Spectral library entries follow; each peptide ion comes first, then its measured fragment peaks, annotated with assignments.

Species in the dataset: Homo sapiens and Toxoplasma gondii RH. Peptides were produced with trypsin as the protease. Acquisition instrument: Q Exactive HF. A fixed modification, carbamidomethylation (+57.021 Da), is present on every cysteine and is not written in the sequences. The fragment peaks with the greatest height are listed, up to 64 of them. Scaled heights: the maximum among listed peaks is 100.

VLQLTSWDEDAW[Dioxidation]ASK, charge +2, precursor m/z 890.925
120.081;4
129.103;4 y1-H2O
136.076;4
175.120;8
197.129;5
213.160;7 b2
214.155;4
226.120;4
227.176;4
242.150;9
244.144;11
281.125;4
286.139;4
294.182;4
299.144;10
304.162;4
305.183;4 y3
314.149;4
325.187;7 internal QLT-H2O
332.161;4
339.204;4
341.219;25 b3
343.197;4 internal QLT
357.213;4
423.235;5
491.229;15
493.234;6
506.227;8 y4-NH3
523.250;11 y4
558.257;5
565.298;7
586.266;6
594.286;34 y5
652.306;16
709.311;17 y6
714.332;8
752.385;7
765.832;7
777.792;13
780.366;13
795.364;16
801.358;16
838.358;37 y7
857.896;21
873.424;43
935.443;30
953.382;42 y8
1002.489;13
1065.490;14
1092.386;48
1130.069;74
1139.474;65 y9
1170.597;17
1177.569;16
1223.431;44
1226.488;100 y10
1236.608;27
1252.579;66
1323.616;90
1327.538;99 y11
1399.649;21
1422.685;32
1440.604;72 y12
1554.596;79
Estimated probability: 90%

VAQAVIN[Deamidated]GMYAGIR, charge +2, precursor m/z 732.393
110.072;3
120.081;6
129.103;6
136.076;5 Y immonium
147.113;4
171.113;5 b2
175.120;7 y1
282.168;5
299.172;8 b3
365.129;4
370.211;7 b4
466.240;4
536.252;4
579.325;6 y5
587.296;3
589.288;4
616.315;6
620.298;11
636.908;4
638.950;5
643.237;3
645.341;21
649.323;4
660.846;4
689.380;4
707.375;4
716.363;6
751.337;11
767.388;62 y7
772.384;4
775.387;5
792.357;16
798.333;4
815.458;5
820.396;9
833.407;11
847.417;5
852.382;34
855.466;7
861.453;5
873.456;8
877.421;10
882.418;53 y8
886.468;5
891.415;15
896.416;7
920.458;6
937.453;6
942.527;13
951.447;10
961.472;7
978.476;25 y9-NH3
988.474;7
995.502;100 y9
1001.507;14
1020.493;7
1038.502;6
1049.511;18
1094.559;72 y10
1098.517;17
1165.605;54 y11
1182.558;14
1196.577;15
1204.562;11
Estimated probability: 99%